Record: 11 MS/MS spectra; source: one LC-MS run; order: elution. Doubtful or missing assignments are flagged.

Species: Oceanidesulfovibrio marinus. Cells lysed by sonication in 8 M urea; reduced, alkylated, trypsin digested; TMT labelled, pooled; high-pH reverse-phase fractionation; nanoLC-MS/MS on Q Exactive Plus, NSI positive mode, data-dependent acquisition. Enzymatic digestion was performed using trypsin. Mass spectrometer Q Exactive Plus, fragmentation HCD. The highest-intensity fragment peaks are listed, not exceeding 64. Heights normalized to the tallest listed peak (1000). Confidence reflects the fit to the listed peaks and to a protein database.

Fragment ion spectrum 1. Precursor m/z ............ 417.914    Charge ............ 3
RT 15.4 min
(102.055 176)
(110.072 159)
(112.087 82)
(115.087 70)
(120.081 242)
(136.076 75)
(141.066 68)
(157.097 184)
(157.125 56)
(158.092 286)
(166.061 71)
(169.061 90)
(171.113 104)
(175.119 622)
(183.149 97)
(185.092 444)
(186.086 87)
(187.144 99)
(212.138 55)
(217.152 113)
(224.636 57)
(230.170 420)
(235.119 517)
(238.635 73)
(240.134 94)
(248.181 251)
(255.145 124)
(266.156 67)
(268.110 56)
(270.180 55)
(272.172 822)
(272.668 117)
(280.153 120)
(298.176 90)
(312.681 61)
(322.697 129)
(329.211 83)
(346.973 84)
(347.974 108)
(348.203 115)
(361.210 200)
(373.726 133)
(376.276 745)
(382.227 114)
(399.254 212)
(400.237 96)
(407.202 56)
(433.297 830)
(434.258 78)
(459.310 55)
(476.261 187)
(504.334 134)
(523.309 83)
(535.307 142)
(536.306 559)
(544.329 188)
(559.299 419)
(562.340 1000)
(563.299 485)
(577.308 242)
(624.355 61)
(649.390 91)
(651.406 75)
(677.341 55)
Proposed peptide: PHLQTIEGK[TMT6plex]
How sure: firm, 99%
Chemical formula: C53[13C]4H95N14[15N]O16
Marked peaks:
(102.055 176) (immonium E)
(110.072 159) (immonium H)
(112.087 82) (n/a)
(115.087 70) (n/a)
(120.081 242) (n/a)
(136.076 75) (n/a)
(141.066 68) (n/a)
(157.097 184) (n/a)
(157.125 56) (n/a)
(158.092 286) (n/a)
(166.061 71) (n/a)
(169.061 90) (n/a)
(171.113 104) (n/a)
(175.119 622) (n/a)
(183.149 97) (n/a)
(185.092 444) (n/a)
(186.086 87) (n/a)
(187.144 99) (n/a)
(212.138 55) (n/a)
(217.152 113) (y2++)
(224.636 57) (n/a)
(230.170 420) (tag ion)
(235.119 517) (b2)
(238.635 73) (b4++)
(240.134 94) (n/a)
(248.181 251) (n/a)
(255.145 124) (n/a)
(266.156 67) (n/a)
(268.110 56) (n/a)
(270.180 55) (n/a)
(272.172 822) (n/a)
(272.668 117) (y3-H2O++)
(280.153 120) (b5-H2O++)
(298.176 90) (n/a)
(312.681 61) (n/a)
(322.697 129) (n/a)
(329.211 83) (y4-H2O++)
(346.973 84) (n/a)
(347.974 108) (n/a)
(348.203 115) (b3)
(361.210 200) (n/a)
(373.726 133) (n/a)
(376.276 745) (y1)
(382.227 114) (n/a)
(399.254 212) (n/a)
(400.237 96) (n/a)
(407.202 56) (n/a)
(433.297 830) (y2)
(434.258 78) (n/a)
(459.310 55) (n/a)
(476.261 187) (b4)
(504.334 134) (n/a)
(523.309 83) (n/a)
(535.307 142) (n/a)
(536.306 559) (n/a)
(544.329 188) (y3-H2O)
(559.299 419) (b5-H2O)
(562.340 1000) (y3)
(563.299 485) (n/a)
(577.308 242) (b5)
(624.355 61) (n/a)
(649.390 91) (n/a)
(651.406 75) (n/a)
(677.341 55) (n/a)

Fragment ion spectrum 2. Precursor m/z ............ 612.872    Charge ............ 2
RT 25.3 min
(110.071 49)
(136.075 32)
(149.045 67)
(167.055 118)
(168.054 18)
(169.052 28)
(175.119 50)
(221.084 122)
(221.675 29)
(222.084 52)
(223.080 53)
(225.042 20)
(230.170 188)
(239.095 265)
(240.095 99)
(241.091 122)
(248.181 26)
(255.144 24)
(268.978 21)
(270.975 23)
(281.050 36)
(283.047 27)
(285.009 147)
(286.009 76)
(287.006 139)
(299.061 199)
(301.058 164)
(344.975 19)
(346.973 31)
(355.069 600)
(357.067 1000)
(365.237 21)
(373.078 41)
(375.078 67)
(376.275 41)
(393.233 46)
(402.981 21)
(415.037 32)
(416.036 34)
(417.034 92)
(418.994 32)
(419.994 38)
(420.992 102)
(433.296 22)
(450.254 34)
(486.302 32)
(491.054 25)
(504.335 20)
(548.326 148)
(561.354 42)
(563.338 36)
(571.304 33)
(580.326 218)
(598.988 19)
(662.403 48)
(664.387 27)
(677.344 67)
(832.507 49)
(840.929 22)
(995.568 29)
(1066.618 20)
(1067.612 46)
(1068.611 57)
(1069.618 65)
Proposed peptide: [TMT6plex]-YGLTGAGK[TMT6plex]
How sure: good, 90%
Chemical formula: C50[13C]8H95N11[15N]2O15
Marked peaks:
(110.071 49) (n/a)
(136.075 32) (immonium Y)
(149.045 67) (n/a)
(167.055 118) (n/a)
(168.054 18) (n/a)
(169.052 28) (n/a)
(175.119 50) (n/a)
(221.084 122) (n/a)
(221.675 29) (n/a)
(222.084 52) (n/a)
(223.080 53) (n/a)
(225.042 20) (n/a)
(230.170 188) (tag ion)
(239.095 265) (n/a)
(240.095 99) (n/a)
(241.091 122) (n/a)
(248.181 26) (n/a)
(255.144 24) (n/a)
(268.978 21) (n/a)
(270.975 23) (n/a)
(281.050 36) (n/a)
(283.047 27) (n/a)
(285.009 147) (n/a)
(286.009 76) (n/a)
(287.006 139) (n/a)
(299.061 199) (n/a)
(301.058 164) (n/a)
(344.975 19) (n/a)
(346.973 31) (n/a)
(355.069 600) (n/a)
(357.067 1000) (n/a)
(365.237 21) (a1)
(373.078 41) (n/a)
(375.078 67) (n/a)
(376.275 41) (y1)
(393.233 46) (b1)
(402.981 21) (n/a)
(415.037 32) (n/a)
(416.036 34) (n/a)
(417.034 92) (n/a)
(418.994 32) (n/a)
(419.994 38) (n/a)
(420.992 102) (n/a)
(433.296 22) (y2)
(450.254 34) (b2)
(486.302 32) (n/a)
(491.054 25) (n/a)
(504.335 20) (y3)
(548.326 148) (n/a)
(561.354 42) (y4)
(563.338 36) (b3)
(571.304 33) (n/a)
(580.326 218) (n/a)
(598.988 19) (n/a)
(662.403 48) (y5)
(664.387 27) (b4)
(677.344 67) (n/a)
(832.507 49) (y7)
(840.929 22) (n/a)
(995.568 29) (n/a)
(1066.618 20) (n/a)
(1067.612 46) (n/a)
(1068.611 57) (n/a)
(1069.618 65) (n/a)

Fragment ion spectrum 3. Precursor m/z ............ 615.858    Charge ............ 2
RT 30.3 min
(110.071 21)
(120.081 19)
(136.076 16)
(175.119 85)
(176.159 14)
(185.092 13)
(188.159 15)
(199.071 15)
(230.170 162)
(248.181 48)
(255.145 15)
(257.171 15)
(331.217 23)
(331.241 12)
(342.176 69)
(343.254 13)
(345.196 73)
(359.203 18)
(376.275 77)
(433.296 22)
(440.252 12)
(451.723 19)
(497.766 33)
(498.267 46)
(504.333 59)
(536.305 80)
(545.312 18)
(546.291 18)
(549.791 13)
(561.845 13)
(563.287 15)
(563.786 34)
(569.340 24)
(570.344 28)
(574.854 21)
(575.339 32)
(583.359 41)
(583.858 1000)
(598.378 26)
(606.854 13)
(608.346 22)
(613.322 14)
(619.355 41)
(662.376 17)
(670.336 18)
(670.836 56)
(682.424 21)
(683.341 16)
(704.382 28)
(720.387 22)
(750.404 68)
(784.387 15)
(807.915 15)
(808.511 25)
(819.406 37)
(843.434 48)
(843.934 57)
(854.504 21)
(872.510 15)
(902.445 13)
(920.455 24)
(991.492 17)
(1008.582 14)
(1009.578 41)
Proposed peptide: [TMT6plex]-M[Oxidation]ATLPIPSR
How sure: fair, 75%
Marked peaks:
(110.071 21) (n/a)
(120.081 19) (n/a)
(136.076 16) (n/a)
(175.119 85) (y1)
(176.159 14) (n/a)
(185.092 13) (n/a)
(188.159 15) (n/a)
(199.071 15) (n/a)
(230.170 162) (tag ion)
(248.181 48) (n/a)
(255.145 15) (n/a)
(257.171 15) (n/a)
(331.217 23) (n/a)
(331.241 12) (n/a)
(342.176 69) (y3-NH3)
(343.254 13) (n/a)
(345.196 73) (n/a)
(359.203 18) (y3)
(376.275 77) (n/a)
(433.296 22) (n/a)
(440.252 12) (n/a)
(451.723 19) (n/a)
(497.766 33) (n/a)
(498.267 46) (n/a)
(504.333 59) (n/a)
(536.305 80) (n/a)
(545.312 18) (n/a)
(546.291 18) (n/a)
(549.791 13) (n/a)
(561.845 13) (n/a)
(563.287 15) (n/a)
(563.786 34) (n/a)
(569.340 24) (y5)
(570.344 28) (n/a)
(574.854 21) (n/a)
(575.339 32) (n/a)
(583.359 41) (n/a)
(583.858 1000) (prec-CH4SO++)
(598.378 26) (b4-CH4SO)
(606.854 13) (prec-H2O++)
(608.346 22) (n/a)
(613.322 14) (n/a)
(619.355 41) (n/a)
(662.376 17) (b4)
(670.336 18) (n/a)
(670.836 56) (n/a)
(682.424 21) (y6)
(683.341 16) (n/a)
(704.382 28) (n/a)
(720.387 22) (n/a)
(750.404 68) (n/a)
(784.387 15) (n/a)
(807.915 15) (n/a)
(808.511 25) (b6-CH4SO)
(819.406 37) (n/a)
(843.434 48) (n/a)
(843.934 57) (n/a)
(854.504 21) (y8)
(872.510 15) (b6)
(902.445 13) (n/a)
(920.455 24) (n/a)
(991.492 17) (n/a)
(1008.582 14) (n/a)
(1009.578 41) (n/a)

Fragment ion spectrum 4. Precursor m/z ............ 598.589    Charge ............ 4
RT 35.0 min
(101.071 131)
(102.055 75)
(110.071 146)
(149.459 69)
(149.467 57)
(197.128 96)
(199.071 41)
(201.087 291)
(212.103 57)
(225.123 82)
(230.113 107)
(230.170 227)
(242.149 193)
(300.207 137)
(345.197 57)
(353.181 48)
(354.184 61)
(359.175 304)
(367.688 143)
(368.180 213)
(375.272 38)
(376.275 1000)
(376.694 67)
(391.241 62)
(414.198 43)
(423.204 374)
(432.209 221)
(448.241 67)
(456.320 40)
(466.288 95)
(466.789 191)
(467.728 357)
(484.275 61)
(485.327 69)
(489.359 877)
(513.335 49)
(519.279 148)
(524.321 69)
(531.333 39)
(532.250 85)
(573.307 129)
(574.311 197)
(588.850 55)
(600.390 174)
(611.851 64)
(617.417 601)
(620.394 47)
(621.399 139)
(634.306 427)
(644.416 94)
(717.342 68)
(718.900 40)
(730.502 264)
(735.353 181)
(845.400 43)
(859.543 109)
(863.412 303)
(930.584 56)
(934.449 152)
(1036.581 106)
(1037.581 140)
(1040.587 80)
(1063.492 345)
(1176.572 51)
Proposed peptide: [TMT6plex]-TSILHADTTPIGLAEEHK[TMT6plex]
How sure: fair, 75%
Marked peaks:
(101.071 131) (n/a)
(102.055 75) (immonium E)
(110.071 146) (immonium H)
(149.459 69) (n/a)
(149.467 57) (n/a)
(197.128 96) (n/a)
(199.071 41) (n/a)
(201.087 291) (n/a)
(212.103 57) (n/a)
(225.123 82) (n/a)
(230.113 107) (n/a)
(230.170 227) (tag ion)
(242.149 193) (n/a)
(300.207 137) (n/a)
(345.197 57) (n/a)
(353.181 48) (n/a)
(354.184 61) (n/a)
(359.175 304) (n/a)
(367.688 143) (n/a)
(368.180 213) (n/a)
(375.272 38) (n/a)
(376.275 1000) (y1)
(376.694 67) (n/a)
(391.241 62) (b5++)
(414.198 43) (n/a)
(423.204 374) (n/a)
(432.209 221) (n/a)
(448.241 67) (n/a)
(456.320 40) (n/a)
(466.288 95) (n/a)
(466.789 191) (n/a)
(467.728 357) (n/a)
(484.275 61) (b7++)
(485.327 69) (n/a)
(489.359 877) (n/a)
(513.335 49) (y2)
(519.279 148) (n/a)
(524.321 69) (n/a)
(531.333 39) (b3)
(532.250 85) (n/a)
(573.307 129) (n/a)
(574.311 197) (n/a)
(588.850 55) (n/a)
(600.390 174) (n/a)
(611.851 64) (y9++)
(617.417 601) (n/a)
(620.394 47) (n/a)
(621.399 139) (n/a)
(634.306 427) (n/a)
(644.416 94) (b4)
(717.342 68) (n/a)
(718.900 40) (b12++)
(730.502 264) (n/a)
(735.353 181) (n/a)
(845.400 43) (n/a)
(859.543 109) (n/a)
(863.412 303) (n/a)
(930.584 56) (n/a)
(934.449 152) (n/a)
(1036.581 106) (n/a)
(1037.581 140) (n/a)
(1040.587 80) (n/a)
(1063.492 345) (n/a)
(1176.572 51) (n/a)

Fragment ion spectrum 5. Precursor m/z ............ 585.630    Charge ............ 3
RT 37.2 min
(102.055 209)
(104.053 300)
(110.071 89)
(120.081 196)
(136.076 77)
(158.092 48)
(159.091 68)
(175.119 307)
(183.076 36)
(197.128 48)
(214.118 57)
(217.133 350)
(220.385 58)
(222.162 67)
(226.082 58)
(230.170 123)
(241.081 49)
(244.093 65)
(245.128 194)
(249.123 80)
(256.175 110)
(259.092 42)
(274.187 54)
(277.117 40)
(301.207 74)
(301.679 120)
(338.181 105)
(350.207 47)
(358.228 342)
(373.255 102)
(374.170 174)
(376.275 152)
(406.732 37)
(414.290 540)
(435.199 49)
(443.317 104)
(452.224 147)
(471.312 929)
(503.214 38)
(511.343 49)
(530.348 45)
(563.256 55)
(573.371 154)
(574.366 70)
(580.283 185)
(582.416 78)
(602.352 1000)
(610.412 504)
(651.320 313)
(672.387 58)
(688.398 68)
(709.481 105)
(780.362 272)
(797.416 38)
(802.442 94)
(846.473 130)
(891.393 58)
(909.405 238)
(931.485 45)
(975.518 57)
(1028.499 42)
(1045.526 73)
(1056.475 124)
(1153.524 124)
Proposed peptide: [TMT6plex]-QIMPFEEAQNYR
How sure: firm, 99%
Chemical formula: C75[13C]4H120N19[15N]O23S
Marked peaks:
(102.055 209) (immonium E)
(104.053 300) (immonium M)
(110.071 89) (n/a)
(120.081 196) (immonium F)
(136.076 77) (immonium Y)
(158.092 48) (y1-NH3)
(159.091 68) (n/a)
(175.119 307) (y1)
(183.076 36) (n/a)
(197.128 48) (n/a)
(214.118 57) (n/a)
(217.133 350) (internal-PF-CO)
(220.385 58) (n/a)
(222.162 67) (n/a)
(226.082 58) (n/a)
(230.170 123) (tag ion)
(241.081 49) (internal-EE-H2O)
(244.093 65) (n/a)
(245.128 194) (internal-PF)
(249.123 80) (internal-FE-CO)
(256.175 110) (n/a)
(259.092 42) (internal-EE)
(274.187 54) (n/a)
(277.117 40) (internal-FE)
(301.207 74) (n/a)
(301.679 120) (n/a)
(338.181 105) (y2)
(350.207 47) (n/a)
(358.228 342) (b1)
(373.255 102) (n/a)
(374.170 174) (internal-PFE)
(376.275 152) (n/a)
(406.732 37) (n/a)
(414.290 540) (n/a)
(435.199 49) (y3-NH3)
(443.317 104) (a2)
(452.224 147) (y3)
(471.312 929) (b2)
(503.214 38) (internal-PFEE)
(511.343 49) (n/a)
(530.348 45) (n/a)
(563.256 55) (y4-NH3)
(573.371 154) (n/a)
(574.366 70) (n/a)
(580.283 185) (y4)
(582.416 78) (n/a)
(602.352 1000) (b3)
(610.412 504) (n/a)
(651.320 313) (y5)
(672.387 58) (n/a)
(688.398 68) (n/a)
(709.481 105) (n/a)
(780.362 272) (y6)
(797.416 38) (n/a)
(802.442 94) (n/a)
(846.473 130) (b5)
(891.393 58) (y7-H2O)
(909.405 238) (y7)
(931.485 45) (n/a)
(975.518 57) (b6)
(1028.499 42) (n/a)
(1045.526 73) (n/a)
(1056.475 124) (y8)
(1153.524 124) (y9)

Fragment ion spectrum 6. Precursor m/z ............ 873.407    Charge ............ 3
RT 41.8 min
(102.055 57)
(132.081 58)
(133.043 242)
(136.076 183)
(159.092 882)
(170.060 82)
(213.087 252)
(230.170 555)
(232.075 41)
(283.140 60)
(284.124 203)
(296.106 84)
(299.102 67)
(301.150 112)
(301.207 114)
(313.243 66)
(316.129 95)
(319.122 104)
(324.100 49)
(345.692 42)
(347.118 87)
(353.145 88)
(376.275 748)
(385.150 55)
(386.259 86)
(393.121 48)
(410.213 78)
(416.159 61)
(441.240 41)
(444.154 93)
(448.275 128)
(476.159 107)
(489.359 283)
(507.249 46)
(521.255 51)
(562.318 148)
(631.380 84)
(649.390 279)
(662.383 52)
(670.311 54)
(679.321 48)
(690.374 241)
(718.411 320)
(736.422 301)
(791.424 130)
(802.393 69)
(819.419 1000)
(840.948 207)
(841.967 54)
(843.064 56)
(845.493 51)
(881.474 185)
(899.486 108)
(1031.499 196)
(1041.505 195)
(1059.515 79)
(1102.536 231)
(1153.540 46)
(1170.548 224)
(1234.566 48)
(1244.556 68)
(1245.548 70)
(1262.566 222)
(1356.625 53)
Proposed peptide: no reliable match

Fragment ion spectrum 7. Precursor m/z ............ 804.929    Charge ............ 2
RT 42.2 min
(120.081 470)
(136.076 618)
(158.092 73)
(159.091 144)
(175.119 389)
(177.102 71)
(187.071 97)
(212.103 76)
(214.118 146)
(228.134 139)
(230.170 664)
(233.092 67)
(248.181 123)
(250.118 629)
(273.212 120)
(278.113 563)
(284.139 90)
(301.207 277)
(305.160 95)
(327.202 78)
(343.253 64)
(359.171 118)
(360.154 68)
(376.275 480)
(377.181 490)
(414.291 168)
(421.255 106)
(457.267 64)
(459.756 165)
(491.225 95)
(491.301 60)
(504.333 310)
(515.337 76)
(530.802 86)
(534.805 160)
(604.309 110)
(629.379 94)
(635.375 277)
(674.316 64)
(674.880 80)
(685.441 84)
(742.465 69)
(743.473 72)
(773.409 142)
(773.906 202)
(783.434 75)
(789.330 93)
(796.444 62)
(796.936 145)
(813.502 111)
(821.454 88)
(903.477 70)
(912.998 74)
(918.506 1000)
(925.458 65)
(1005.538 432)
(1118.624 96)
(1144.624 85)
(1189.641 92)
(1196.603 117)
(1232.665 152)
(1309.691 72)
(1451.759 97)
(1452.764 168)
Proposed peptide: NYVNLSPWMQK[TMT6plex]
How sure: good, 90%
Chemical formula: C71[13C]4H114N17[15N]O19S
Marked peaks:
(120.081 470) (n/a)
(136.076 618) (immonium Y)
(158.092 73) (n/a)
(159.091 144) (immonium W)
(175.119 389) (n/a)
(177.102 71) (n/a)
(187.071 97) (n/a)
(212.103 76) (n/a)
(214.118 146) (internal-VN)
(228.134 139) (internal-NL)
(230.170 664) (tag ion)
(233.092 67) (n/a)
(248.181 123) (n/a)
(250.118 629) (a2)
(273.212 120) (n/a)
(278.113 563) (b2)
(284.139 90) (internal-PW)
(301.207 277) (n/a)
(305.160 95) (n/a)
(327.202 78) (internal-VNL)
(343.253 64) (n/a)
(359.171 118) (b3-H2O)
(360.154 68) (b3-NH3)
(376.275 480) (y1)
(377.181 490) (b3)
(414.291 168) (n/a)
(421.255 106) (n/a)
(457.267 64) (n/a)
(459.756 165) (y5++)
(491.225 95) (b4)
(491.301 60) (n/a)
(504.333 310) (y2)
(515.337 76) (n/a)
(530.802 86) (n/a)
(534.805 160) (n/a)
(604.309 110) (b5)
(629.379 94) (n/a)
(635.375 277) (y3)
(674.316 64) (b6-NH3)
(674.880 80) (n/a)
(685.441 84) (n/a)
(742.465 69) (n/a)
(743.473 72) (n/a)
(773.409 142) (n/a)
(773.906 202) (n/a)
(783.434 75) (n/a)
(789.330 93) (n/a)
(796.444 62) (n/a)
(796.936 145) (n/a)
(813.502 111) (n/a)
(821.454 88) (y4)
(903.477 70) (n/a)
(912.998 74) (n/a)
(918.506 1000) (y5)
(925.458 65) (n/a)
(1005.538 432) (y6)
(1118.624 96) (y7)
(1144.624 85) (n/a)
(1189.641 92) (n/a)
(1196.603 117) (n/a)
(1232.665 152) (y8)
(1309.691 72) (n/a)
(1451.759 97) (n/a)
(1452.764 168) (n/a)

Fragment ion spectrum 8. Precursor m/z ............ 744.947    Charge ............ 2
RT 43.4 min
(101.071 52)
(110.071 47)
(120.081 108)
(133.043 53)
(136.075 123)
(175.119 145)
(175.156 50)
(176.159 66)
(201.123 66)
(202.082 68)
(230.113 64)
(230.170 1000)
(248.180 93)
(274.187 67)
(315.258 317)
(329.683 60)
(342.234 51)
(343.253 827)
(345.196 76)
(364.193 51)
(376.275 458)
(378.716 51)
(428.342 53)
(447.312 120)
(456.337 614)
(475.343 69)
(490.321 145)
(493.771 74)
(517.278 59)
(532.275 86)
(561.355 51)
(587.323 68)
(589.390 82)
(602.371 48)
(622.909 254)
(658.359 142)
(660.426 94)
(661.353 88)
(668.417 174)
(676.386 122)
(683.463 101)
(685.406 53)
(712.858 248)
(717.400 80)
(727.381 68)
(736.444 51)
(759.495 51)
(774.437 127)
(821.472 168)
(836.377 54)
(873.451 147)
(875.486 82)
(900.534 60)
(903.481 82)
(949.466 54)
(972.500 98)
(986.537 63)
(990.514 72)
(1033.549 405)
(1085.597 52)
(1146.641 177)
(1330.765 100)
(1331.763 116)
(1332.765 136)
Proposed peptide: [TMT6plex]-ILPDQW[Dioxidation]VK[TMT6plex]
How sure: good, 90%
Chemical formula: C64[13C]8H115N13[15N]2O18
Marked peaks:
(101.071 52) (immonium Q)
(110.071 47) (n/a)
(120.081 108) (n/a)
(133.043 53) (n/a)
(136.075 123) (n/a)
(175.119 145) (n/a)
(175.156 50) (n/a)
(176.159 66) (n/a)
(201.123 66) (n/a)
(202.082 68) (n/a)
(230.113 64) (n/a)
(230.170 1000) (tag ion)
(248.180 93) (n/a)
(274.187 67) (n/a)
(315.258 317) (a1)
(329.683 60) (n/a)
(342.234 51) (n/a)
(343.253 827) (b1)
(345.196 76) (n/a)
(364.193 51) (n/a)
(376.275 458) (y1)
(378.716 51) (n/a)
(428.342 53) (a2)
(447.312 120) (n/a)
(456.337 614) (b2)
(475.343 69) (y2)
(490.321 145) (n/a)
(493.771 74) (n/a)
(517.278 59) (y6++)
(532.275 86) (n/a)
(561.355 51) (n/a)
(587.323 68) (n/a)
(589.390 82) (n/a)
(602.371 48) (n/a)
(622.909 254) (n/a)
(658.359 142) (n/a)
(660.426 94) (n/a)
(661.353 88) (n/a)
(668.417 174) (b4)
(676.386 122) (y3-NH3)
(683.463 101) (n/a)
(685.406 53) (n/a)
(712.858 248) (n/a)
(717.400 80) (n/a)
(727.381 68) (n/a)
(736.444 51) (n/a)
(759.495 51) (n/a)
(774.437 127) (n/a)
(821.472 168) (y4)
(836.377 54) (n/a)
(873.451 147) (n/a)
(875.486 82) (n/a)
(900.534 60) (n/a)
(903.481 82) (n/a)
(949.466 54) (n/a)
(972.500 98) (n/a)
(986.537 63) (n/a)
(990.514 72) (n/a)
(1033.549 405) (y6)
(1085.597 52) (n/a)
(1146.641 177) (y7)
(1330.765 100) (n/a)
(1331.763 116) (n/a)
(1332.765 136) (n/a)

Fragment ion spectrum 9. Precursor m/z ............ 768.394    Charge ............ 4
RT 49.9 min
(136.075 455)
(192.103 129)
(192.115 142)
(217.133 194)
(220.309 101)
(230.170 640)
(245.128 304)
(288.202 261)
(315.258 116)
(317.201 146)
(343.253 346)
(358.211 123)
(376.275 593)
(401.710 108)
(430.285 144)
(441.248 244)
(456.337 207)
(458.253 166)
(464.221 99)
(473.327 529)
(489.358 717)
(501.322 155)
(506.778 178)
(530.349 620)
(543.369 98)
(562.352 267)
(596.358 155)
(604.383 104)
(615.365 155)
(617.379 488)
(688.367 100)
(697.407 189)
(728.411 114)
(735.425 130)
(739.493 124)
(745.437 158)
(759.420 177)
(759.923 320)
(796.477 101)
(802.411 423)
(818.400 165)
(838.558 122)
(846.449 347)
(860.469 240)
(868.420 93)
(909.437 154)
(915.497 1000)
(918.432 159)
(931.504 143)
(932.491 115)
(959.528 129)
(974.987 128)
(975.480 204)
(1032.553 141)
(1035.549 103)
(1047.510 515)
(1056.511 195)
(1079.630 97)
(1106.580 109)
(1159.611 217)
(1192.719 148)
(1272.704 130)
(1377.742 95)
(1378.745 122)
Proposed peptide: [TMT6plex]-DHTQTDIPRPNN[Deamidated]DTLYIGC[Carbamidomethyl]LLDLR
How sure: speculative, 25%
Not ruled out: [TMT6plex]-DHTQTDIPRPN[Deamidated]NDTLYIGC[Carbamidomethyl]LLDLR (speculative, 25%)
Marked peaks (first sequence):
(136.075 455) (immonium Y)
(192.103 129) (n/a)
(192.115 142) (n/a)
(217.133 194) (n/a)
(220.309 101) (n/a)
(230.170 640) (tag ion)
(245.128 304) (n/a)
(288.202 261) (y2)
(315.258 116) (n/a)
(317.201 146) (a1)
(343.253 346) (n/a)
(358.211 123) (n/a)
(376.275 593) (n/a)
(401.710 108) (n/a)
(430.285 144) (n/a)
(441.248 244) (n/a)
(456.337 207) (n/a)
(458.253 166) (n/a)
(464.221 99) (b6++)
(473.327 529) (n/a)
(489.358 717) (n/a)
(501.322 155) (n/a)
(506.778 178) (n/a)
(530.349 620) (n/a)
(543.369 98) (n/a)
(562.352 267) (n/a)
(596.358 155) (n/a)
(604.383 104) (n/a)
(615.365 155) (n/a)
(617.379 488) (n/a)
(688.367 100) (n/a)
(697.407 189) (n/a)
(728.411 114) (n/a)
(735.425 130) (n/a)
(739.493 124) (n/a)
(745.437 158) (n/a)
(759.420 177) (n/a)
(759.923 320) (n/a)
(796.477 101) (n/a)
(802.411 423) (n/a)
(818.400 165) (n/a)
(838.558 122) (n/a)
(846.449 347) (y7)
(860.469 240) (n/a)
(868.420 93) (n/a)
(909.437 154) (b6-H2O)
(915.497 1000) (n/a)
(918.432 159) (b14++)
(931.504 143) (n/a)
(932.491 115) (n/a)
(959.528 129) (y8)
(974.987 128) (b15++)
(975.480 204) (b15++ 13C)
(1032.553 141) (n/a)
(1035.549 103) (n/a)
(1047.510 515) (b16-H2O++)
(1056.511 195) (b16++)
(1079.630 97) (n/a)
(1106.580 109) (n/a)
(1159.611 217) (n/a)
(1192.719 148) (n/a)
(1272.704 130) (n/a)
(1377.742 95) (n/a)
(1378.745 122) (n/a)

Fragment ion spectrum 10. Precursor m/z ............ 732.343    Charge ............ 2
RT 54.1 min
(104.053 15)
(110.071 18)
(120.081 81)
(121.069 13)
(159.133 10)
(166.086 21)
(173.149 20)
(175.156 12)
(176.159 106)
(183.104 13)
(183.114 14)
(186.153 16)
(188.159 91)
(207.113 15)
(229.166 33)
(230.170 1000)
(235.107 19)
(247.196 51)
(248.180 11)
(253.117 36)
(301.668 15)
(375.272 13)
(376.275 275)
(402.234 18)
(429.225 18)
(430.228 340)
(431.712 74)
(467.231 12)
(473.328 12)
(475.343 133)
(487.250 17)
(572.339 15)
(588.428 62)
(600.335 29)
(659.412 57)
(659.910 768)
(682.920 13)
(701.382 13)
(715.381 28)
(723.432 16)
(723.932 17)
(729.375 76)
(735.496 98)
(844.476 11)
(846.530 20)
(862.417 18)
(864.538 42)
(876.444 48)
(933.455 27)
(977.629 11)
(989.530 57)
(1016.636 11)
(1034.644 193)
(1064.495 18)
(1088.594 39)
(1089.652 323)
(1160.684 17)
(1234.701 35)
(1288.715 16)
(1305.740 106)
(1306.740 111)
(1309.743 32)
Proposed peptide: [TMT6plex]-LADEGM[Oxidation]AMFSF
How sure: good, 90%
Chemical formula: C62[13C]4H99N12[15N]O20S2
Marked peaks:
(104.053 15) (immonium M)
(110.071 18) (n/a)
(120.081 81) (immonium F)
(121.069 13) (n/a)
(159.133 10) (n/a)
(166.086 21) (y1)
(173.149 20) (n/a)
(175.156 12) (n/a)
(176.159 106) (n/a)
(183.104 13) (n/a)
(183.114 14) (n/a)
(186.153 16) (n/a)
(188.159 91) (n/a)
(207.113 15) (n/a)
(229.166 33) (n/a)
(230.170 1000) (tag ion)
(235.107 19) (y2-H2O)
(247.196 51) (n/a)
(248.180 11) (n/a)
(253.117 36) (y2)
(301.668 15) (n/a)
(375.272 13) (n/a)
(376.275 275) (n/a)
(402.234 18) (n/a)
(429.225 18) (n/a)
(430.228 340) (n/a)
(431.712 74) (n/a)
(467.231 12) (n/a)
(473.328 12) (n/a)
(475.343 133) (n/a)
(487.250 17) (n/a)
(572.339 15) (n/a)
(588.428 62) (n/a)
(600.335 29) (n/a)
(659.412 57) (n/a)
(659.910 768) (n/a)
(682.920 13) (n/a)
(701.382 13) (n/a)
(715.381 28) (b5)
(723.432 16) (n/a)
(723.932 17) (n/a)
(729.375 76) (n/a)
(735.496 98) (n/a)
(844.476 11) (n/a)
(846.530 20) (n/a)
(862.417 18) (b6)
(864.538 42) (n/a)
(876.444 48) (n/a)
(933.455 27) (b7)
(977.629 11) (n/a)
(989.530 57) (n/a)
(1016.636 11) (n/a)
(1034.644 193) (n/a)
(1064.495 18) (b8)
(1088.594 39) (n/a)
(1089.652 323) (n/a)
(1160.684 17) (n/a)
(1234.701 35) (n/a)
(1288.715 16) (n/a)
(1305.740 106) (n/a)
(1306.740 111) (n/a)
(1309.743 32) (n/a)

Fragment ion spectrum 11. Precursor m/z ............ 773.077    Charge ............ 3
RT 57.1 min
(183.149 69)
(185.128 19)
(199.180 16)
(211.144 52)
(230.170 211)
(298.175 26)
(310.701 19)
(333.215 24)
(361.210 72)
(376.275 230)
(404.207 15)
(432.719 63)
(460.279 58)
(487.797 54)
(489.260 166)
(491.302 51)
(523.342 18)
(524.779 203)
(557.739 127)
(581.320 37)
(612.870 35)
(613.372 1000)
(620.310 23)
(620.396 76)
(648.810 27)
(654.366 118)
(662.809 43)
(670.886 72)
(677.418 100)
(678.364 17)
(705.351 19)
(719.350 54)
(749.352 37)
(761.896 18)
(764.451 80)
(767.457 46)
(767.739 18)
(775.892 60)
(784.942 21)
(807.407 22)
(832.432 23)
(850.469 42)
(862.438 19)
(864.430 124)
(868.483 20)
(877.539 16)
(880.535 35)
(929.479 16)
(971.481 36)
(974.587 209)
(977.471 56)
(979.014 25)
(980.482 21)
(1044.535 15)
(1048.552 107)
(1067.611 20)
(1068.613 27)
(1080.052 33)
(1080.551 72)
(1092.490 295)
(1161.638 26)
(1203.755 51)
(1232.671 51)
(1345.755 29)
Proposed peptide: no peptide assigned